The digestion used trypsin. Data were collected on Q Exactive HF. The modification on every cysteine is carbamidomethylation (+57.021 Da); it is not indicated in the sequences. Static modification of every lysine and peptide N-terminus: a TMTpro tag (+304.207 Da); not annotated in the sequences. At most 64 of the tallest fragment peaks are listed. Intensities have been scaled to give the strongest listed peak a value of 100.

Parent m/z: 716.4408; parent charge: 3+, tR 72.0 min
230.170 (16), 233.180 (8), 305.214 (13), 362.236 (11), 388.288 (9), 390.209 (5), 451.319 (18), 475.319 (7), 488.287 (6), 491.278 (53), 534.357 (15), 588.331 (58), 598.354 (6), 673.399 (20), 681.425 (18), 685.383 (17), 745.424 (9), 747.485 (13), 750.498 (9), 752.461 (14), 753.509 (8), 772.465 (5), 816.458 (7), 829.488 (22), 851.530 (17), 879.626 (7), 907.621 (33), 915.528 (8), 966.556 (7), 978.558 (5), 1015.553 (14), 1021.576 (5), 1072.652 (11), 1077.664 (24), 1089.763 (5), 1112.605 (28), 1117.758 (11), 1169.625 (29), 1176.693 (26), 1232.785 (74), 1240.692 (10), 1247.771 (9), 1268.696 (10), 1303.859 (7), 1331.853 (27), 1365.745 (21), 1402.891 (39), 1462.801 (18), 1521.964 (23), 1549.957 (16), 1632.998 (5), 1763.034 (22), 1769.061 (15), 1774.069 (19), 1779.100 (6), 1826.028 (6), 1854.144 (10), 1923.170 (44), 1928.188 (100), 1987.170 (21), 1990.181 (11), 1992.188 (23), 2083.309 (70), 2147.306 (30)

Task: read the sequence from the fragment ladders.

The precursor is at m/z 716.4408, its charge is 3+, and its neutral mass is 2146.301 Da.

y series (read from the C-terminus; start 19.018, water plus a proton):
y1 451.319: +432.301 = K(+304.21)
y2 598.354: +147.035 = M(+15.99)
y3 745.424: +147.070 = F
y4 816.458: +71.034 = A
y5 915.528: +99.070 = V
y? 1240.692: +325.164 = residues left unassigned
Gap between the last y ion and the whole peptide (MH+): 906.62 = residues left unassigned

Here is the b series, read from the N-terminus and starting from a proton (1.007):
b1 362.236: +361.229 = G with the terminal +304.21
b2 475.319: +113.083 = L/I
b3 907.621: +432.302 = K(+304.21)
b5 1117.758: +210.137 = a gap that may be L/I + P (this step gives no order)
b6 1232.785: +115.027 = D
b7 1331.853: +99.068 = V
b8 1402.891: +71.038 = A
b9 1549.957: +147.066 = F
How far from the last b ion to MH+ minus water? 579.34 = a gap that may be K(+304.21) + M(+15.99) (this step gives no order)

So far the sequence reads GLK[210.137 Da]DVAFM(ox)K, with masses in place of the unread parts. Any L could be I.

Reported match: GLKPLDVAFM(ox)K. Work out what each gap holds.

210.137: PL, 210.137 by calculation
The whole peptide comes to 2146.301 Da, against 2146.301 measured.

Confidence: 99%
Peak annotations: {"tag ion": 305.21, "b1": 362.24, "y1": 451.32, "b2": 475.32, "y2-CH4SO": 534.36, "y2": 598.35, "y3-CH4SO": 681.43, "y3": 745.42, "y4-CH4SO": 752.46, "y4": 816.46, "y5-CH4SO": 851.53, "a3": 879.63, "b3": 907.62, "y5": 915.53, "y6-CH4SO": 966.56, "a5": 1089.76, "b5": 1117.76, "y8-CH4SO": 1176.69, "b6": 1232.79, "y8": 1240.69, "a7": 1303.86, "b7": 1331.85, "b8": 1402.89, "a9": 1521.96, "b9": 1549.96, "b10-CH4SO": 1633.00, "y10-NH3": 1769.06, "p": 2147.31}